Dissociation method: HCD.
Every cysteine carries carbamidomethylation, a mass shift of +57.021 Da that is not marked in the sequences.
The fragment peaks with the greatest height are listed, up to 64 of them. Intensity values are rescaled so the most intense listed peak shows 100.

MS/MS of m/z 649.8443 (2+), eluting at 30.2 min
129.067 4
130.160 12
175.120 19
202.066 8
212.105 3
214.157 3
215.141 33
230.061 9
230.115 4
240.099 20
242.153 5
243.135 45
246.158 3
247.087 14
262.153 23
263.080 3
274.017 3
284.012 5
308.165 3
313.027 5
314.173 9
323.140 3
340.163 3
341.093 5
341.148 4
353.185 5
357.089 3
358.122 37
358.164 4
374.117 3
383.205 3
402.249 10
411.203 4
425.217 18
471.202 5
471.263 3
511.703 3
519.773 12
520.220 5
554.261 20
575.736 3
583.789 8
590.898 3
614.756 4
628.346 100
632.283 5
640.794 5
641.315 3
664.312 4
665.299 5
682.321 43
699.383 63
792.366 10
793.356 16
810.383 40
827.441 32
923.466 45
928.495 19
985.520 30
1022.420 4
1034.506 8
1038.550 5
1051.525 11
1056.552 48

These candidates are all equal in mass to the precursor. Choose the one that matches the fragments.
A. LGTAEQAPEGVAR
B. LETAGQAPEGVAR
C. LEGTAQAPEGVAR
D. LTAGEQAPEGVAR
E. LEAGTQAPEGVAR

LEAGTQAPEGVAR, labeled E.

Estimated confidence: 99%
Marked peaks: y6 at 628.346; y7 at 699.383; y11 at 1056.552; b2 at 243.135; a2 at 215.141; y8 at 827.441; y10 at 985.520; y1 at 175.120; y9 at 928.495; y11-H2O++ at 519.773; y4 at 402.249; b3 at 314.173; b4-H2O at 353.185; int(AG) at 129.067; int(TQ) at 230.115; y2 at 246.158; int(TQ-H2O) at 212.105